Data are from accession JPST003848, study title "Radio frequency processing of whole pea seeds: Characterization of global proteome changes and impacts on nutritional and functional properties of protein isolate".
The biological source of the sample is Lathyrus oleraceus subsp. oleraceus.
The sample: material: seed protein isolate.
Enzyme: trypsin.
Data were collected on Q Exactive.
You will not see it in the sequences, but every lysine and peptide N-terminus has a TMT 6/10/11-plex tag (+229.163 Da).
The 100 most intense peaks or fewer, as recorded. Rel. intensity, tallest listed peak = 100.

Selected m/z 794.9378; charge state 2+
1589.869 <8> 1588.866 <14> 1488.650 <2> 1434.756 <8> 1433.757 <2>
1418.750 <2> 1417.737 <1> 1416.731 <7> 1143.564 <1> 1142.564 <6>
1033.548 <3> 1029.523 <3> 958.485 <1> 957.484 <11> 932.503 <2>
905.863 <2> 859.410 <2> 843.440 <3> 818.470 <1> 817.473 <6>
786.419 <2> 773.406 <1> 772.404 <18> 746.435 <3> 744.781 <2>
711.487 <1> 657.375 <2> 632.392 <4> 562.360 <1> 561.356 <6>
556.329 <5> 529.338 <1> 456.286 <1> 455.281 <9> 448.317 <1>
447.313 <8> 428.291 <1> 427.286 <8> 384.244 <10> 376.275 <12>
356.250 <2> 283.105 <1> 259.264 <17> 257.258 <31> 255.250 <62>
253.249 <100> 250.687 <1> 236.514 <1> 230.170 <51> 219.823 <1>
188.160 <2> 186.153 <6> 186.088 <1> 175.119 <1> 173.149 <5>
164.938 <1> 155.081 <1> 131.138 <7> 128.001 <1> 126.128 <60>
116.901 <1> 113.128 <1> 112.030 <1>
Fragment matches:
ion	m/z
reporter	126.128
intact tag	230.170
b6	772.404
precursor	1588.866
y1	376.275
b8	957.484
b2	384.244
b3	455.281
y2	447.313
a3	427.286
precursor iso1	1589.869
reporter	131.138
y6	817.473
y3	561.356
b10	1142.564
b4	556.329
y4	632.392
y5	746.435
b7	843.440
y8	1033.548
a2	356.250
y7	932.503
b5	657.375
precursor-NH3^2	786.419
b6 iso1	773.406
b10 iso1	1143.564
b8 iso1	958.485
a3 iso1	428.291
y3 iso1	562.360
b3 iso1	456.286
y6 iso1	818.470
y2 iso1	448.317
What it could be:
1. PGATTDANANAK, 99%
PTMs: only the fixed ones
Share of listed intensity explained: 50%
Cleavages seen: 10 of 11
Observed mass: 1587.861 Da